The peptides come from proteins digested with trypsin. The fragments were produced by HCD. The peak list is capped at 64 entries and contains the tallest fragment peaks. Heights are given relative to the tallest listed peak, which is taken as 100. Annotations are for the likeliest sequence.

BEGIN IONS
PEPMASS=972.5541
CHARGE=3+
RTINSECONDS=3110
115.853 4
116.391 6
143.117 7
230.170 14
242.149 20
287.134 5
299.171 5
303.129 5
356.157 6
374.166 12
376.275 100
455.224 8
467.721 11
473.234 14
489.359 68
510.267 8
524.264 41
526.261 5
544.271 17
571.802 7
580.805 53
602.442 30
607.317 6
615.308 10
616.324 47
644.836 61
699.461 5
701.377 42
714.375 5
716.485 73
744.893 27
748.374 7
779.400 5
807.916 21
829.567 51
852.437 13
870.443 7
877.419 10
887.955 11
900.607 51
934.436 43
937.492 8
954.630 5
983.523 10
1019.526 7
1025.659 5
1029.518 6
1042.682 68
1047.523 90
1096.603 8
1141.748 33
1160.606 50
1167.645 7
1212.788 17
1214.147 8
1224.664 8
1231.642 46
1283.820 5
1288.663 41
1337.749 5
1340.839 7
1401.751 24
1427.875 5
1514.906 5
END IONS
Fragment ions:
376.28 → y(1) +K(tmt)
489.36 → y(2) +L
602.44 → y(3) +L
716.49 → y(4) +N
829.57 → y(5) +L
900.61 → y(6) +A
1042.68 → y(8) +AA
1141.75 → y(9) +V
1212.79 → y(10) +A
1283.82 → y(11) +A
1340.84 → y(12) +G
1427.88 → y(13) +S
1514.91 → y(14) +S
748.37 → b(4)
877.42 → b(5) +E
934.44 → b(6) +G
1047.52 → b(7) +I
1160.61 → b(8) +L
1231.64 → b(9) +A
1288.66 → b(10) +G
1401.75 → b(11) +I
699.46 → y(4)-NH3
1025.66 → y(8)-NH3
870.44 → b(6)-CH4SO
983.52 → b(7)-CH4SO
1029.52 → b(7)-H2O
1096.60 → b(8)-CH4SO
1167.65 → b(9)-CH4SO
1224.66 → b(10)-CH4SO
1337.75 → b(11)-CH4SO
1019.53 → a(7)
242.15 → int LAG
287.13 → int SGAA
299.17 → int ALN
303.13 → int SSGA
230.17 → intact tag
Match: (tmt)-LM(ox)EEEGILAGISSGAAVAAALNLLK(tmt) - 0.90
Error: -1.7 ppm
Intensity explained: 67%
Observed mass: 2914.640 Da
Order not shown by the fragments: L1-E4